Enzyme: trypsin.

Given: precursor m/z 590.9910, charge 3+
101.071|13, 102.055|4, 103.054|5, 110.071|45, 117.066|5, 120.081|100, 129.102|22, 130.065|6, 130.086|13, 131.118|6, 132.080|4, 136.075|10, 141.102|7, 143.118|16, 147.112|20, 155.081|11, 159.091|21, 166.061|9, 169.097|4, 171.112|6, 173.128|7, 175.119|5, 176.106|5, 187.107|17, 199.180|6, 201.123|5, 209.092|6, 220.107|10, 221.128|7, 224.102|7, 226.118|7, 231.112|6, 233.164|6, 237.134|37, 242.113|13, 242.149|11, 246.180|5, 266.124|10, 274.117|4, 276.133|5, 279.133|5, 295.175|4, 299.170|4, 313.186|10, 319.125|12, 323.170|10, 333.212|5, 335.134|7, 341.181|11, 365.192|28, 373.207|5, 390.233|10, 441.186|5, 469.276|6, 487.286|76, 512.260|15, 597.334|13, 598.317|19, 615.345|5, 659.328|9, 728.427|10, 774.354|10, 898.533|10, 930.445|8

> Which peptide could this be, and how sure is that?
1) VHQFFN(deam)VGLIQPGSVK 99%

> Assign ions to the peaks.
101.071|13 immonium Q, 102.055|4 ?, 103.054|5 ?, 110.071|45 immonium H, 117.066|5 ?, 120.081|100 immonium F, 129.102|22 y1-H2O, 130.065|6 ?, 130.086|13 y1-NH3, 131.118|6 ?, 132.080|4 ?, 136.075|10 ?, 141.102|7 ?, 143.118|16 int(GL-CO), 147.112|20 y1, 155.081|11 int(PG), 159.091|21 ?, 166.061|9 ?, 169.097|4 ?, 171.112|6 int(GL), 173.128|7 ?, 175.119|5 ?, 176.106|5 ?, 187.107|17 y4-NH3++, 199.180|6 ?, 201.123|5 ?, 209.092|6 ?, 220.107|10 ?, 221.128|7 ?, 224.102|7 int(PGS-H2O), 226.118|7 int(QP), 231.112|6 ?, 233.164|6 ?, 237.134|37 b2, 242.113|13 int(PGS), 242.149|11 int(IQ), 246.180|5 y2, 266.124|10 int(HQ), 274.117|4 ?, 276.133|5 int(QF), 279.133|5 ?, 295.175|4 ?, 299.170|4 y6-H2O++, 313.186|10 ?, 319.125|12 ?, 323.170|10 ?, 333.212|5 y3, 335.134|7 ?, 341.181|11 int(PGSV), 365.192|28 b3, 373.207|5 y4-NH3, 390.233|10 y4, 441.186|5 ?, 469.276|6 y5-H2O, 487.286|76 y5, 512.260|15 b4, 597.334|13 y6-H2O, 598.317|19 y6-NH3, 615.345|5 y6, 659.328|9 b5, 728.427|10 y7, 774.354|10 b6, 898.533|10 y9, 930.445|8 b8

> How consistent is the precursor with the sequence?
The calculated value is m/z 590.9894, and the resulting error is +2.7 ppm.